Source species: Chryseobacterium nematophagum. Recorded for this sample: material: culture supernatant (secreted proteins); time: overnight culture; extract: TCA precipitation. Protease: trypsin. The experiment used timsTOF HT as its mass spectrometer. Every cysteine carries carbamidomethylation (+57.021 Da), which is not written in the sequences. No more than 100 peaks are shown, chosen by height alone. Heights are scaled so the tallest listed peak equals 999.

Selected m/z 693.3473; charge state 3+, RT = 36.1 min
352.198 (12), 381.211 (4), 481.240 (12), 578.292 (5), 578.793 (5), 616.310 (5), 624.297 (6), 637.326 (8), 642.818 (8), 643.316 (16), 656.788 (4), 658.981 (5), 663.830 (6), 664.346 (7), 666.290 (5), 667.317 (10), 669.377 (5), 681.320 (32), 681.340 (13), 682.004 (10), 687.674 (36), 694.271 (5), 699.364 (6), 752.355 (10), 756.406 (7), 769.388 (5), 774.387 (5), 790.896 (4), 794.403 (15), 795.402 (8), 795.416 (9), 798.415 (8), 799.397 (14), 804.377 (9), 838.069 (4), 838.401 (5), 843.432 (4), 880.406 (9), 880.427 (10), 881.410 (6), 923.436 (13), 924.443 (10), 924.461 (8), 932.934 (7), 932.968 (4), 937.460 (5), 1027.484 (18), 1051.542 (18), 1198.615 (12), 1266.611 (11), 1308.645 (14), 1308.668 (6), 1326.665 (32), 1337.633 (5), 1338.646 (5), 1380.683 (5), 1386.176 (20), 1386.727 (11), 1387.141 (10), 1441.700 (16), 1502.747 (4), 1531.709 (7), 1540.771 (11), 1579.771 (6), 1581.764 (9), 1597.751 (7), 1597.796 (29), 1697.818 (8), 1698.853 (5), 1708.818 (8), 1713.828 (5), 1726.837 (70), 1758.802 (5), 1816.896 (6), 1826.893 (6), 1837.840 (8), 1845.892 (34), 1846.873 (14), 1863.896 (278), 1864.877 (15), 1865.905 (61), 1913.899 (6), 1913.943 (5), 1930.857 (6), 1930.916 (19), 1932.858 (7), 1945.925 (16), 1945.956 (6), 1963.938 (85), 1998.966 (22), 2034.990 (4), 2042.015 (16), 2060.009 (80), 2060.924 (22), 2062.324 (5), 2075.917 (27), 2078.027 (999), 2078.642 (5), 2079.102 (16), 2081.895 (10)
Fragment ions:
ion	m/z
b3	352.198
y3	381.211
b4	481.240
b10 2+	578.292
b10 2+ isotope	578.793
y5	624.297
b6	637.326
b11 2+	642.818
y11 2+	663.830
y6	681.320
precursor-NH3 3+	687.674
b12 2+	699.364
b7	752.355
y14-NH3 2+	790.896
y7	794.403
y7 isotope	795.402
y14 2+	799.397
b8	880.427
y8	923.436
y8 isotope	924.443
b9	1027.484
y9	1051.542
y10	1198.615
b11-H2O	1266.611
y11-H2O	1308.645
y11	1326.665
b12-NH3	1380.683
y12	1441.700
y13	1540.771
y14-H2O	1579.771
y14	1597.796
b15	1697.818
y15-H2O	1708.818
y15	1726.837
b16-H2O	1826.893
y16-H2O	1845.892
y16	1863.896
b17-H2O	1913.899
precursor	2078.027
Interpretation: LTHEGVDQFKELGENFSK (almost certain, 99%)
Mods: none; Calculated mass: 2077.0116 Da; Precursor mass error: +4.1 ppm; Protein's organism: Chryseobacterium nematophagum; Residues whose order the peaks leave open: L1-T2, E14-N15, F16-K18